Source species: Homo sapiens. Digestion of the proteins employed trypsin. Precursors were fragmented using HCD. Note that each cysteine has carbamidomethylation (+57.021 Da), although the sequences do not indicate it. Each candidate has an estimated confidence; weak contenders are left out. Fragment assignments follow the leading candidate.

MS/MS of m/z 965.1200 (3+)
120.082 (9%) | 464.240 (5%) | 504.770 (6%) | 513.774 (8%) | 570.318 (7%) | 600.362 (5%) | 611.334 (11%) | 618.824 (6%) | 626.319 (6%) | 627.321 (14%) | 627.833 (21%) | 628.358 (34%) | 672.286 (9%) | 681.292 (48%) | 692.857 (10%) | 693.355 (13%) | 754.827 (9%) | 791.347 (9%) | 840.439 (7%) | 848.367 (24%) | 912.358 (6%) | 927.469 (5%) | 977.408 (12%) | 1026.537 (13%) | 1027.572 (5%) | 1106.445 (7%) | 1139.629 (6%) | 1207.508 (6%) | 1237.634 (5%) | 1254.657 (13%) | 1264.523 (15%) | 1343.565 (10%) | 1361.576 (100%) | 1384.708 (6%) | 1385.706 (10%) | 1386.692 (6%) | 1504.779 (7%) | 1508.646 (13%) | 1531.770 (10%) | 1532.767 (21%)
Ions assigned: y(7) (791.347), y(8) (848.367), y(9) (977.408), y(10) (1106.445), y(11) (1207.508), y(12) (1264.523), y(13) (1361.576), y(13)(2+) (681.292), y(14) (1508.646), y(14)(2+) (754.827), b(5) (628.358), b(7) (840.439), b(8) (927.469), b(8)(2+) (464.240), b(9) (1026.537), b(9)(2+) (513.774), b(10) (1139.629), b(10)(2+) (570.318), b(11) (1254.657), b(11)(2+) (627.833), b(12) (1385.706), b(12)(2+) (693.355), b(13) (1532.767), y(13)-H2O (1343.565), y(13)-H2O(2+) (672.286), b(5)-NH3 (611.334), b(9)-H2O(2+) (504.770), b(11)-NH3 (1237.634), b(11)-H2O(2+) (618.824), a(5) (600.362), immonium F (120.082)
Peptide matches:
* QRFPVPDSVLN(deam)MFPGTEEGPEDDSTK	0.98
Theoretical neutral mass: 2892.3124 Da
Intensity explained: 87%
Bonds covered: 14 of 25
Taxon: Homo sapiens